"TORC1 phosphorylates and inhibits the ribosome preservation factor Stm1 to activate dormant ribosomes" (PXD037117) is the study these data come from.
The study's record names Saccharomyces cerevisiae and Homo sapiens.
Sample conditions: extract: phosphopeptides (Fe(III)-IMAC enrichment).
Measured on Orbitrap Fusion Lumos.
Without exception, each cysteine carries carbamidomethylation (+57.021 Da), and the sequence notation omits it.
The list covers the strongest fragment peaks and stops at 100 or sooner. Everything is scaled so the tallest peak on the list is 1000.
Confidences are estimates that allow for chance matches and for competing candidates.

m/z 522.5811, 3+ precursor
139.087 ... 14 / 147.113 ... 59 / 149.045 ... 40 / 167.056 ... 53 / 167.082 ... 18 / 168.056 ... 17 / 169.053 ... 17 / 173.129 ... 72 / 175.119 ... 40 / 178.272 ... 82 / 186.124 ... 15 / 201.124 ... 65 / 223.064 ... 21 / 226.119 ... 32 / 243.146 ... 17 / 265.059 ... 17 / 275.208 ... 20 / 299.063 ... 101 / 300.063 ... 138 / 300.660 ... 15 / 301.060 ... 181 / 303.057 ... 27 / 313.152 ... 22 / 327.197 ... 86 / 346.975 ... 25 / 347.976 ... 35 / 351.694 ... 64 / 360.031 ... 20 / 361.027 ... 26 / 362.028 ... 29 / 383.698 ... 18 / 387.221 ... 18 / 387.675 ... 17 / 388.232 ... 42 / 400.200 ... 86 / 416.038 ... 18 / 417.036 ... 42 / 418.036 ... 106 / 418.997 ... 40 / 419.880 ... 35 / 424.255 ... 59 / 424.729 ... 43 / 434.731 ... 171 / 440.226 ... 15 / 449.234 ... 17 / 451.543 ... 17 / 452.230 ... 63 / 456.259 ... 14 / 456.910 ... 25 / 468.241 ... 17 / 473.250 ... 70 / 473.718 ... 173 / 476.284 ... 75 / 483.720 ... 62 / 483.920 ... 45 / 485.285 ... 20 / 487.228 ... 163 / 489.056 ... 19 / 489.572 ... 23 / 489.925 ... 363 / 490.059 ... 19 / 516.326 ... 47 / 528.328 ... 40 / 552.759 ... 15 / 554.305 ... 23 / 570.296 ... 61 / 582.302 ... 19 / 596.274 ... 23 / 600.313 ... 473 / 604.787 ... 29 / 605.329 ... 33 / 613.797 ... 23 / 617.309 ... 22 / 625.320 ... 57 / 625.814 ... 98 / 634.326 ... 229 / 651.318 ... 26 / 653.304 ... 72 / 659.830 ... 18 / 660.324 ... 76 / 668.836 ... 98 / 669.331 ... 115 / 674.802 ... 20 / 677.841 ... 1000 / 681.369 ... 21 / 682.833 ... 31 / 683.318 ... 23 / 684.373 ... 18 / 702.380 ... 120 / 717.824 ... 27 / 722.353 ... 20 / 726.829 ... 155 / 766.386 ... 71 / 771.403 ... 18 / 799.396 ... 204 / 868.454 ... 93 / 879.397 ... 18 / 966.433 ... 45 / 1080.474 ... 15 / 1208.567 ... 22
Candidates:
* ISQRDPS[+79.9663]PESNKK | very strong, 99%
Mods: phosphorylation on S7
Error: -2.0 ppm
Matched intensity: 54%
Backbone bonds with an ion: 9 of 12
Precursor neutral mass: 1564.721 Da
Stretches of unproven order: Q3-R4, P6-S7, S10-N11
Ion assignments: 147.113 = y1; 173.129 = a2; 201.124 = b2; 243.146 = b4++; 265.059 = internal-PS[+79.9663]; 275.208 = y2; 300.660 = b5++; 351.694 = y6++; 383.698 = b7-H3PO4++; 400.200 = internal-QRD; 434.731 = y8-H3PO4++; 476.284 = y4; 483.720 = y8++; 485.285 = b4; 487.228 = internal-SQRD; 489.925 = precursor-H3PO4+++; 570.296 = y10-H3PO4++; 582.302 = b5-H2O; 600.313 = b5; 605.329 = y5; 634.326 = y11-H3PO4++; 674.802 = y11-NH3++; 677.841 = y12-H3PO4++; 683.318 = y11++; 684.373 = y6-H2O; 702.380 = y6; 717.824 = y12-H2O++; 726.829 = y12++; 766.386 = b7-H3PO4; 771.403 = y7-H3PO4; 868.454 = y8-H3PO4; 966.433 = y8